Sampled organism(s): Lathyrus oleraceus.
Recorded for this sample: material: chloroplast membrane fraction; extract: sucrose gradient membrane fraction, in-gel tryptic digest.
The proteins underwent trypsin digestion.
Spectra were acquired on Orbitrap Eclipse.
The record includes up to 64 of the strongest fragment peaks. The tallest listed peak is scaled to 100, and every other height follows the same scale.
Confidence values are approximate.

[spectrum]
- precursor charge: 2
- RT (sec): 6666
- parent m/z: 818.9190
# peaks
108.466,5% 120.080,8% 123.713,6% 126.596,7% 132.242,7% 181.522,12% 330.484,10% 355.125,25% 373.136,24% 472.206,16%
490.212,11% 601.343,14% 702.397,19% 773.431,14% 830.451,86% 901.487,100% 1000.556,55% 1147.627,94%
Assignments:
imm F	120.080
b4-H2O	373.136
b5-H2O	472.206
b5	490.212
y6	601.343
y7	702.397
y8	773.431
y9	830.451
y10	901.487
y11	1000.556
y12	1147.627
Sequences that fit:
- DSSTVFVAGATGQAGIR | fairly confident
Modifications: none
Chemical formula: C69H113N21O25
Monoisotopic mass: 1635.8216 Da
Mass error: +1.1 ppm
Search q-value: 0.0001
Protein: NAD(P)-binding domain-containing protein (KIW84_075688, A0A9D4ZZT6)
Residues: 107-123
Measured neutral mass: 1635.823 Da
Residues the ladder does not order: D1-V5, G12-R17